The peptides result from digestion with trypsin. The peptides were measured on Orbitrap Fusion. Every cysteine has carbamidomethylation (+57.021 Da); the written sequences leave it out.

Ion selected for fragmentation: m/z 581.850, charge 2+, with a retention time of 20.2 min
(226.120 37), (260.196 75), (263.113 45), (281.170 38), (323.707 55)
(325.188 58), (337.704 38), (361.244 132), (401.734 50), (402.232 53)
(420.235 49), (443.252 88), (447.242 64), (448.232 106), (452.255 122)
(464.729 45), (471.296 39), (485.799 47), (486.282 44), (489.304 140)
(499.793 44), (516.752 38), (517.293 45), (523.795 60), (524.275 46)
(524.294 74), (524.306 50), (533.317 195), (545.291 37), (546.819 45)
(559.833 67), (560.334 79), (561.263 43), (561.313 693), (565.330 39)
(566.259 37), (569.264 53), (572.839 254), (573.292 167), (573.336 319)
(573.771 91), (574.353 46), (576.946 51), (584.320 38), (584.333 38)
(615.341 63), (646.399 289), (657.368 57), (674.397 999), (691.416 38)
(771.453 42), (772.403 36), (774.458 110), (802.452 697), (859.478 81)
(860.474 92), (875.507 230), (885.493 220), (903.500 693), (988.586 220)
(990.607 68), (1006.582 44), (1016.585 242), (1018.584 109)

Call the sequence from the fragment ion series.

Precursor m/z 581.850, charge 2+, neutral mass 1161.685 Da.

y ladder, starting at 19.018 for water plus a proton, read from the C-terminus:
y2 260.196: +241.178 = possibly K + L/I
y3 361.244: +101.048 = T
y4 489.304: +128.060 = Q
y? 1006.582: +517.278 = an open gap
From the last y ion up to MH+: 156.11 = R

In the b series, reading runs from the N-terminus and begins at a proton (1.007):
b? 448.232: +447.225 = an open gap
b? 561.313: +113.081 = L/I
b? 674.397: +113.084 = L/I
b? 802.452: +128.055 = Q
b? 903.500: +101.048 = T
b? 1016.585: +113.085 = L/I
End of the b ladder to MH+ - H2O: 128.10 = K

Across the two ladders, b 448.232 to the complement of y 1006.582: 291.11 = possibly Q + Y

That gives R[291.11 Da]LLQTLK; these steps do not settle the rest. Each L may be isoleucine.

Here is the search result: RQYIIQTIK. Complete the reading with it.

291.11: QY, 291.122 by calculation
Whole peptide: calculated 1161.687 Da, measured 1161.685.

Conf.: 0.99
Peaks accounted for: 260.196 y2 | 337.704 b5(2+) | 361.244 y3 | 401.734 b6(2+) | 420.235 a3 | 443.252 b7-18(2+) | 448.232 b3 | 452.255 b7(2+) | 471.296 y4-18 | 489.304 y4 | 499.793 b8-18(2+) | 533.317 a4 | 561.313 b4 | 572.839 precursor-18(2+) | 573.336 precursor-17(2+) | 646.399 a5 | 657.368 b5-17 | 674.397 b5 | 774.458 a6 | 802.452 b6 | 875.507 a7 | 885.493 b7-18 | 903.500 b7 | 988.586 y8-18 | 1006.582 y8 | 1016.585 b8